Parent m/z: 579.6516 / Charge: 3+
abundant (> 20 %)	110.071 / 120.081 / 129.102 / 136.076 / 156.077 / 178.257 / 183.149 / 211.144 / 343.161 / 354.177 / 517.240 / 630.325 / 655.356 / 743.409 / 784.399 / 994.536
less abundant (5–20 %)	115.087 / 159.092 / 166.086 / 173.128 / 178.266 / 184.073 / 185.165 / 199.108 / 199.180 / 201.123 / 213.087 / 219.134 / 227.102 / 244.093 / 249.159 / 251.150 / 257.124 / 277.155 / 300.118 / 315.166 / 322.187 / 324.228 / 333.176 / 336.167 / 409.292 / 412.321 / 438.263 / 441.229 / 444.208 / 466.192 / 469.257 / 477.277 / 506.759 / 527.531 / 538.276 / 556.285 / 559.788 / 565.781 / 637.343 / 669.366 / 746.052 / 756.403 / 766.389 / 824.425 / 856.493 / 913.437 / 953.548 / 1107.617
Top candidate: LHAFSVEPLLIYPTH
Reliability: 0.99
PTMs: none | Molecular formula: C84H125N19O21 | Calculated monoisotopic mass: 1735.9297 Da | Error: +1.9 ppm | Share of listed intensity explained: 69% | Protein: Procollagen galactosyltransferase 1 (COLGALT1, Q8NBJ5) | Organism: Homo sapiens | Neutral mass: 1735.933 Da
Fragment assignments:
mz,ion
110.071,imm. H
120.081,imm. F
136.076,imm. Y
156.077,y1
183.149,internal PL-28
199.108,internal PT
211.144,internal PL
227.102,internal EP
249.159,internal IY-28
251.150,b2
257.124,y2
277.155,internal IY
322.187,b3
324.228,internal PLL
336.167,y3-18
354.177,y3
441.229,b8^2
469.257,b4
477.277,y8^2
517.240,y4
538.276,b5-18
556.285,b5
630.325,y5
637.343,b6-18
655.356,b6
743.409,y6
756.403,a7
766.389,b7-18
784.399,b7
856.493,y7
953.548,y8
994.536,b9
1107.617,b10

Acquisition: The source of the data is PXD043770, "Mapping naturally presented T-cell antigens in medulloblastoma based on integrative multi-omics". Sample organism: Homo sapiens. Conditions of this sample: material: brain tumor tissue; clinical group: medulloblastoma; extract: HLA class II immunoprecipitation (Tü39 and L243). No protease was added before measurement. Instrument used: Orbitrap Fusion Lumos. Fragmentation used: HCD.